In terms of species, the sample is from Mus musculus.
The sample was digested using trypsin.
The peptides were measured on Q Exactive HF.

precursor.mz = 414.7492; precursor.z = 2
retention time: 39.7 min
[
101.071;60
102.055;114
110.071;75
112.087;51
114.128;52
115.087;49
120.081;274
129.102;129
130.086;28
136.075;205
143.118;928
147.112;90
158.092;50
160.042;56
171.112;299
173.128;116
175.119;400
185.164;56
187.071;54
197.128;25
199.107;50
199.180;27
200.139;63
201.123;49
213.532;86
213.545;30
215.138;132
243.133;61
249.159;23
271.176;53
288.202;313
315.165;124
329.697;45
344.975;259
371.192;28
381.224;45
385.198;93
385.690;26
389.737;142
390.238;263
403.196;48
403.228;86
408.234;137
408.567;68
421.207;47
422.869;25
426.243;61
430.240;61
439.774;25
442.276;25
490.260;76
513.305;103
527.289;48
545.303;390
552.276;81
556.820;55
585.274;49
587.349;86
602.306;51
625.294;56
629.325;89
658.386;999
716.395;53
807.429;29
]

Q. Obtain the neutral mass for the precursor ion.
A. The value is 827.484 Da, the product of (m/z − 1.00728) and 2.

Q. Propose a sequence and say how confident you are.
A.
- AVLEQLR - fairly confident, 85%

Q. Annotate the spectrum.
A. 658.386: y(5), 143.118: a(2), 175.119: y(1), 545.303: y(4), 288.202: y(2), 171.112: b(2), 215.138: int LE-CO, 102.055: E immonium, 243.133: int LE, 101.071: Q immonium, 271.176: y(2)-NH3, 112.087: R-NH3 immonium, 158.092: y(1)-NH3, 527.289: y(4)-H2O, 329.697: y(5)++, 371.192: int LEQ

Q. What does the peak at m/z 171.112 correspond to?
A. At m/z 171.112 the ion is b(2), which denotes the first 2 residues (AV), charge 1+.

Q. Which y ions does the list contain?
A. y1, y2, y4 and y5.